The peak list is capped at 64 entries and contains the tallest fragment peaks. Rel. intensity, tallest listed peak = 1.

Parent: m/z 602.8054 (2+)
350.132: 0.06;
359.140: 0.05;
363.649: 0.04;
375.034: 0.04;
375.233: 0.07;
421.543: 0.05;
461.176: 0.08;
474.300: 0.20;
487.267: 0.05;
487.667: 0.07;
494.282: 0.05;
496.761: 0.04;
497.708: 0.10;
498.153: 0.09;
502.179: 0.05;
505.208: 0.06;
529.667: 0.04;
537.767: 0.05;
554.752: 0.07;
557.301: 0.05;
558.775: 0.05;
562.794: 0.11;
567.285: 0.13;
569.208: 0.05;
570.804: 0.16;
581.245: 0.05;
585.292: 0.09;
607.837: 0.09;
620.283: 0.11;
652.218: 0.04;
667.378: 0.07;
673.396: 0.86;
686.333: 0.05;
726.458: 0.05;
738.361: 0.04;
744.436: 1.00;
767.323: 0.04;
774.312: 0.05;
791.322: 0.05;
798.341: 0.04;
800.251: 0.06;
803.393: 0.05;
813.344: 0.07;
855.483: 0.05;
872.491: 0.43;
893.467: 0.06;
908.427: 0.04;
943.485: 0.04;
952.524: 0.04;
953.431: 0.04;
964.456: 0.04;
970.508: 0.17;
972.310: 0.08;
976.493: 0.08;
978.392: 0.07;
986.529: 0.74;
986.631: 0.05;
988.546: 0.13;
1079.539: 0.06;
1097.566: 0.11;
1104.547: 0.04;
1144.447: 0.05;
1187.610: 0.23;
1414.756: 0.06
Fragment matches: 375.23 is y3 | 474.30 is y4 | 673.40 is y6 | 744.44 is y7 | 872.49 is y8 | 986.53 is y9 | 567.29 is y10 2+ | 461.18 is b4 | 558.78 is y10-NH3 2+ | 813.34 is b8-NH3 | 570.80 is precursor-CH4SO 2+
ID: AM[+15.9949]NQAAQVLSR
ID confidence: confident, 99%
Modifications: oxidation on M2 | Bond coverage: 7 of 10 | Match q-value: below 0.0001 | Protein match: Pleckstrin homology domain-containing family A member 7 (PLEKHA7, Q6IQ23) | Order not shown by the fragments: A6-Q7, L9-R11

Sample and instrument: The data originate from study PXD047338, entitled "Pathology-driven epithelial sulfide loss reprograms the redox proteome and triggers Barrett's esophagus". The origin of the sample is Homo sapiens. Sample conditions: material: esophageal biopsy. Digestion protease: trypsin. Instrument: timsTOF Pro 2.